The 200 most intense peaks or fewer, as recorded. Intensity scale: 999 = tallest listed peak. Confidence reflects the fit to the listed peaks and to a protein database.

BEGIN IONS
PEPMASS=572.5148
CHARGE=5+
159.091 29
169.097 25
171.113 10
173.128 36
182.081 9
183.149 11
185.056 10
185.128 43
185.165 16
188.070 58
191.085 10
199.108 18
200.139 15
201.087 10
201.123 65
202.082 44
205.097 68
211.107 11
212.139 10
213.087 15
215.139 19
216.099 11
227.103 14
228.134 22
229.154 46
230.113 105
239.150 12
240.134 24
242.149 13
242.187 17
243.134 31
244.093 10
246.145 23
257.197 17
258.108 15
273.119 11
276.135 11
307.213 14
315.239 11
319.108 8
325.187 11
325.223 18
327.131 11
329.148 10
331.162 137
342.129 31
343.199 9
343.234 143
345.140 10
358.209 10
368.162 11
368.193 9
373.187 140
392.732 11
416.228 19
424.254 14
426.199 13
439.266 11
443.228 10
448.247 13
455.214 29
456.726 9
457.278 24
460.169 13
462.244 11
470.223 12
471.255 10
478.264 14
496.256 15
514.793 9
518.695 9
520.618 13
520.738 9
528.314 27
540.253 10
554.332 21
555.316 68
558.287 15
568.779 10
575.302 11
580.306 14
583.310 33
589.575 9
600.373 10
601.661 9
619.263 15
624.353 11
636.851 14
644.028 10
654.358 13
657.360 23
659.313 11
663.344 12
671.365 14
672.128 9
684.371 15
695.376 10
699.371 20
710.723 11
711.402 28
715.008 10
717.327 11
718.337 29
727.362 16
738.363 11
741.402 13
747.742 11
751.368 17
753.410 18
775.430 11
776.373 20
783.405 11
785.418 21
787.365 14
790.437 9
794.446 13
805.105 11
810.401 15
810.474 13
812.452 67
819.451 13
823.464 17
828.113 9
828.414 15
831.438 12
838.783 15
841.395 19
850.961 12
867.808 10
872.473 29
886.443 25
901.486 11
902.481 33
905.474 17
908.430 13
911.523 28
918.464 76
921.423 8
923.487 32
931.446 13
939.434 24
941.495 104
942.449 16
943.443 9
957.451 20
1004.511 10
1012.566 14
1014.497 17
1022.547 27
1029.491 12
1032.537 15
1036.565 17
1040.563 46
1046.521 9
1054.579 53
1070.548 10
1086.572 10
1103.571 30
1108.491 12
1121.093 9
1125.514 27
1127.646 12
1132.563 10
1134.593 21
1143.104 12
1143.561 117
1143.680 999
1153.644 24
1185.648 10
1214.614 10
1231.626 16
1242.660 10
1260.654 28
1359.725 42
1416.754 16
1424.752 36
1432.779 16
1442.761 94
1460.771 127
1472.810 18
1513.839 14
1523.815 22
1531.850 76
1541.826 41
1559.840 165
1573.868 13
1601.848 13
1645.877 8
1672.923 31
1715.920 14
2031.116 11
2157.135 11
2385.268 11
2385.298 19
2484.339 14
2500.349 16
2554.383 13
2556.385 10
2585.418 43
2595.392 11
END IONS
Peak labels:
* 246.145 = y2 +VQ
* 201.123 = b2 +VT
* 457.278 = b4 +KQ
* 528.314 = b5 +A
* 657.360 = b6 +E
* 785.418 = b7 +Q
* 636.851 = b12^2+
* 1359.725 = b13 +S
* 1460.771 = b14 +T
* 1559.840 = b15 +V
* 520.618 = b15^3+
* 1672.923 = b16 +I
* 901.486 = b17^2+ +E
* 2031.116 = b19 +TK
* 2385.298 = b22 +KPE
* 228.134 = y2-18
* 1040.563 = y9-17
* 2385.268 = y22-17
* 439.266 = b4-18
* 671.365 = b13-18^2+
* 1442.761 = b14-18
* 1541.826 = b15-18
* 2595.392 = b24-18
* 173.128 = a2
* 1432.779 = a14
* 1531.850 = a15
Candidate: VTKQAEQKSKGSSTVIETKKPEDLVQ (90%)
PTMs: none
Theoretical neutral mass: 2857.5397 Da
Share of listed intensity explained: 18%
Bonds covered: 14 of 25
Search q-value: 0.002
From protein: NUC153 domain-containing protein (CELE_F58B3.4, Q20969)
Protein positions: 559-584
Measured neutral mass: 2857.538 Da
Order not shown by the fragments: V1-T2, K3-Q4, K8-S12, T18-K19, K20-E22, D23-L24, V25-Q26

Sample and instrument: The sample analysed here came from Caenorhabditis elegans. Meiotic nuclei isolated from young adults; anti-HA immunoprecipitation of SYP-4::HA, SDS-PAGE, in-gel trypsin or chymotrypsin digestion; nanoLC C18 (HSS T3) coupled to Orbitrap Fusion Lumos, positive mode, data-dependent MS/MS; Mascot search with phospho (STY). Sample details: strain: syp-4::ha(ie29); gfp::cosa-1(meIs8); genotype: HA-tagged SYP-4, GFP-tagged COSA-1; material: meiotic nuclei from germline; time: young adult (48 hours after L1); medium: peptone-enriched nematode growth medium with E. coli OP50; treatment: bait: anti-HA antibody (SYP-4::HA); extract: anti-HA immunoprecipitation, in-gel digestion. Enzyme: chymotrypsin.